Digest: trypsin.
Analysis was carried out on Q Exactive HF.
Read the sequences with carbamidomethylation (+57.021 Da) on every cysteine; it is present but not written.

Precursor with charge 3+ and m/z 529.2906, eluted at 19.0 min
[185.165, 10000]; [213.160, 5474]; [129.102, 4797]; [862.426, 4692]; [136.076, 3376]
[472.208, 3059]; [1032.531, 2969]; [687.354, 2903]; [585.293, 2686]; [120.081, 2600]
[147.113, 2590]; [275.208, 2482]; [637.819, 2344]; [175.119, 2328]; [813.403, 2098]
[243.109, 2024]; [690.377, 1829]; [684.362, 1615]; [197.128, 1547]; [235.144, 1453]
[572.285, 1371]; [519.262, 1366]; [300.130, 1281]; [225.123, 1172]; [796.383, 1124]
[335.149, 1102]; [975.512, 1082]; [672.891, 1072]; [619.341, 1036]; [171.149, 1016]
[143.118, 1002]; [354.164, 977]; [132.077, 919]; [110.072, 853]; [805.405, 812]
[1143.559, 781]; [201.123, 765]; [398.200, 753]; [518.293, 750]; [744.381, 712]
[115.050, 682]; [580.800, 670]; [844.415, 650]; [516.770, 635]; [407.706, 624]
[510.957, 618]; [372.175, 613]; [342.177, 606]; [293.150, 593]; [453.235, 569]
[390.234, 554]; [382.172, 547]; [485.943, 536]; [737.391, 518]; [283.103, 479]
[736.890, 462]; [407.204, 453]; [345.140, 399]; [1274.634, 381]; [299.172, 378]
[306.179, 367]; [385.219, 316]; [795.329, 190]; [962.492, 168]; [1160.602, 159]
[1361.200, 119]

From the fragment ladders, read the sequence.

Precursor m/z 529.2906 at 3+ works out to 1584.850 Da neutral mass.

Beginning at water plus a proton (19.018), read the y ions from the C-terminus:
y1 147.113: +128.095 = K
y2 275.208: +128.095 = K
y3 390.234: +115.026 = D
y4 518.293: +128.059 = Q
y5 619.341: +101.048 = T
y6 690.377: +71.036 = A
y7 805.405: +115.028 = D
y8 862.426: +57.021 = G
y9 975.512: +113.086 = L/I
y10 1032.531: +57.019 = G
y12 1274.634: +242.103 = a gap that fits N + Q (order open)
Spacing between the final y ion and MH+: 311.22 = a gap, left open

From these steps alone: <311.22><242.103>GLGDATQDKK. Each L may be isoleucine.

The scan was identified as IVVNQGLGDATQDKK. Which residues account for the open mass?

IVV accounts for the 311.22 gap (calc. 311.221).
NQ accounts for the 242.103 gap (calc. 242.102).
Calculated mass 1584.847 Da; observed 1584.850 Da.

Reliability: 99%
Fragment ions:
147.113,y1+
275.208,y2+
390.234,y3+
518.293,y4+
619.341,y5+
690.377,y6+
805.405,y7+
862.426,y8+
975.512,y9+
1032.531,y10+
516.770,y10++
580.800,y11++
1274.634,y12+
637.819,y12++
687.354,y13++
736.890,y14++
213.160,b2+
129.102,y1-H2O+
844.415,y8-H2O+
1143.559,y11-NH3+
572.285,y11-NH3++
185.165,a2+
243.109,internal NQ
299.172,internal QGL
300.130,internal NQG
342.177,internal VNQ
345.140,internal TQD
737.391,y14++ 13C